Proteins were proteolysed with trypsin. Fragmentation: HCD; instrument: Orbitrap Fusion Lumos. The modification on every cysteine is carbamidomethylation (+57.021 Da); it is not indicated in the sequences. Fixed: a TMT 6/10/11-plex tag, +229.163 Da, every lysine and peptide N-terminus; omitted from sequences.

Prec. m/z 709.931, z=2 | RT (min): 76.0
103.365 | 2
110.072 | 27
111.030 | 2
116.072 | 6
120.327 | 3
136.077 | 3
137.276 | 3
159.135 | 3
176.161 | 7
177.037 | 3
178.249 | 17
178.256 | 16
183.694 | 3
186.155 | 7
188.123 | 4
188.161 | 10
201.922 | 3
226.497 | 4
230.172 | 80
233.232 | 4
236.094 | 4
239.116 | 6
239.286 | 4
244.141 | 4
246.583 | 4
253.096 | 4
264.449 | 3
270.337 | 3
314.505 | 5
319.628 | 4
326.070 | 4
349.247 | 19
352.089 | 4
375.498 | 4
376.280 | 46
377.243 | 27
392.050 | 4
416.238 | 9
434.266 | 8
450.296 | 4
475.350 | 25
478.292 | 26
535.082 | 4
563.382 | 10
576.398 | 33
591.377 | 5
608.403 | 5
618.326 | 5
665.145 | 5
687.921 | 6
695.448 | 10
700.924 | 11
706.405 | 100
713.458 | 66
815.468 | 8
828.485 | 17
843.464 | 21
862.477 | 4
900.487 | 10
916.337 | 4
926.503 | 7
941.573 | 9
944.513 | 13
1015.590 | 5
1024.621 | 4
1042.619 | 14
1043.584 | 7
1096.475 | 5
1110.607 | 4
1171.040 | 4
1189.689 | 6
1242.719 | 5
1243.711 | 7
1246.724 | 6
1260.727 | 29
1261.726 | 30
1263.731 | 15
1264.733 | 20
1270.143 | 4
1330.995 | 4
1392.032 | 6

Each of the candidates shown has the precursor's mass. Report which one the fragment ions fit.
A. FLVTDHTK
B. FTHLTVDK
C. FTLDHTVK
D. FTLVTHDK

Which one? C, FTLDHTVK. The counts of b and y ions that match are 4 for A, 6 for B, 14 for C and 8 for D.

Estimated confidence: secure, 99%
Explained peaks:
m/z 376.280: y1
m/z 475.350: y2
m/z 576.398: y3
m/z 713.458: y4
m/z 828.485: y5
m/z 941.573: y6
m/z 1042.619: y7
m/z 377.243: b1
m/z 478.292: b2
m/z 591.377: b3
m/z 706.405: b4
m/z 843.464: b5
m/z 944.513: b6
m/z 1043.584: b7
m/z 695.448: y4-H2O
m/z 926.503: b6-H2O
m/z 349.247: a1
m/z 450.296: a2
m/z 563.382: a3
m/z 815.468: a5
m/z 1015.590: a7
m/z 700.924: precursor-H2O++
m/z 239.116: internal HT
m/z 253.096: internal DH
m/z 110.072: imm. H
m/z 230.172: cleaved tag